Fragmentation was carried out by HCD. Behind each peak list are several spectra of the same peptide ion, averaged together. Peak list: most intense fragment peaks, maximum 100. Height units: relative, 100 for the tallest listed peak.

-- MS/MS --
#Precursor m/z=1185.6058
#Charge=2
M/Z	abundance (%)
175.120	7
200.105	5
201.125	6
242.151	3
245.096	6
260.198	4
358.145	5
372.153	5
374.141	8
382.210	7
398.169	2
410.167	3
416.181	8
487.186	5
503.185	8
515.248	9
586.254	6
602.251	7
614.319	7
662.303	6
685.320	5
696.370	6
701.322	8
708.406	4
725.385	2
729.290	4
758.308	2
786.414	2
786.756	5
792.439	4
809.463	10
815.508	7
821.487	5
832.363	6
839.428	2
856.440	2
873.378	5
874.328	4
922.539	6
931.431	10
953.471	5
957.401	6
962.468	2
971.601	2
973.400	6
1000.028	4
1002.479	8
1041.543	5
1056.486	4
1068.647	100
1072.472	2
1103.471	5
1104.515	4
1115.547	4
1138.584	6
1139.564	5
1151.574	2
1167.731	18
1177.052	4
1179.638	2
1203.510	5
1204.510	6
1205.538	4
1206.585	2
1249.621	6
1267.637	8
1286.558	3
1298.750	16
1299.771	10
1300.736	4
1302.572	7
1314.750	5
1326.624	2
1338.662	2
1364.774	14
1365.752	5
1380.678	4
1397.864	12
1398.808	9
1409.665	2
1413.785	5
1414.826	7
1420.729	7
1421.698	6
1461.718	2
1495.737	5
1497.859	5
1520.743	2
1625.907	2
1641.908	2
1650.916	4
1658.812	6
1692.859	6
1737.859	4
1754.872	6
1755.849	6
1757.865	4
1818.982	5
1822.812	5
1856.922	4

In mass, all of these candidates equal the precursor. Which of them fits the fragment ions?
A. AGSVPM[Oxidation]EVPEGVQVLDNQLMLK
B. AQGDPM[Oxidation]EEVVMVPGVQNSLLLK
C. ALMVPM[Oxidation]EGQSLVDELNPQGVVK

Answer: B (AQGDPM[Oxidation]EEVVMVPGVQNSLLLK).

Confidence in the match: high
Could also be: AQGDPMEEVVM[Oxidation]VPGVQNSLLLK [very low]
Interpreted peaks, taking the likeliest candidate: 260.198 [y2], 815.508 [y7], 971.601 [y9], 1068.647 [y10], 1167.731 [y11], 1298.750 [y12], 1397.864 [y13], 1625.907 [y15], 1000.028 [y18^2], 200.105 [b2], 372.153 [b4], 874.328 [b8], 973.400 [b9], 1072.472 [b10], 1203.510 [b11], 1302.572 [b12], 374.141 [internal PM[Oxidation]E], 382.210 [internal PGVQ], 398.169 [internal QGDP], 503.185 [internal PM[Oxidation]EE], 602.251 [internal PM[Oxidation]EEV], 701.322 [internal PM[Oxidation]EEVV], 1204.510 [b11 M+1], 1299.771 [y12 M+1]